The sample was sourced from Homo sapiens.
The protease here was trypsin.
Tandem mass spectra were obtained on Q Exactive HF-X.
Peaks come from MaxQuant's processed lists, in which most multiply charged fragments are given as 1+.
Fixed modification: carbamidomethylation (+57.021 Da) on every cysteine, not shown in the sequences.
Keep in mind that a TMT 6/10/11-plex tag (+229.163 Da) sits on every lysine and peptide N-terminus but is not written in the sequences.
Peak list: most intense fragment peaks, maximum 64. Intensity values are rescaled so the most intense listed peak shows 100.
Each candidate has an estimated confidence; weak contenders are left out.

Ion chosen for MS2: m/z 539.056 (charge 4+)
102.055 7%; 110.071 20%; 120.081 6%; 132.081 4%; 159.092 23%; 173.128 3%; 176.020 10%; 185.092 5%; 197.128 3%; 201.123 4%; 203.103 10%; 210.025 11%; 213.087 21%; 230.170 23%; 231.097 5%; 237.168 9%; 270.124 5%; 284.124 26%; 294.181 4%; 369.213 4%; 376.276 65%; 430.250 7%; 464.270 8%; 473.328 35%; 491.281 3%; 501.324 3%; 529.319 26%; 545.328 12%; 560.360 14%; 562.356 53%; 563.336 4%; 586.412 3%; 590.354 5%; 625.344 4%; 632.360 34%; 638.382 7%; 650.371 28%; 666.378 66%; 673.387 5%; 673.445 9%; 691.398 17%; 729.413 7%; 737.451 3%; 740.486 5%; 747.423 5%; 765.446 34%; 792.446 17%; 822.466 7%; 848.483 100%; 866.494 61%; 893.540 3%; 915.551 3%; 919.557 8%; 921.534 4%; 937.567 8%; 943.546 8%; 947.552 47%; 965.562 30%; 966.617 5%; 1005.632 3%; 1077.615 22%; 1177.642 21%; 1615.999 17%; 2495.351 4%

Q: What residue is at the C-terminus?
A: The residue is lysine (K).

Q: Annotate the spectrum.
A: 376.276 y1; 562.356 y2; 691.398 y3; 792.446 y4; 430.250 b2; 529.319 b3; 666.378 b4; 765.446 b5; 866.494 b6; 965.562 b7; 1177.642 b9; 545.328 y2-17; 673.387 y3-18; 848.483 b6-18; 947.552 b7-18; 501.324 a3; 638.382 a4; 737.451 a5; 937.567 a7; 173.128 internal-VT-28; 185.092 internal-PD-28; 197.128 internal-VP; 201.123 internal-VT; 203.103 internal-TE-28; 213.087 internal-PD; 231.097 internal-TE; 284.124 internal-PDA; 102.055 immonium E; 110.071 immonium H; 159.092 immonium W; 230.170 whole tag

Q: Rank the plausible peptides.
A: EAVHVTVPDAITEWK
ID confidence: 99%
Alternatives: none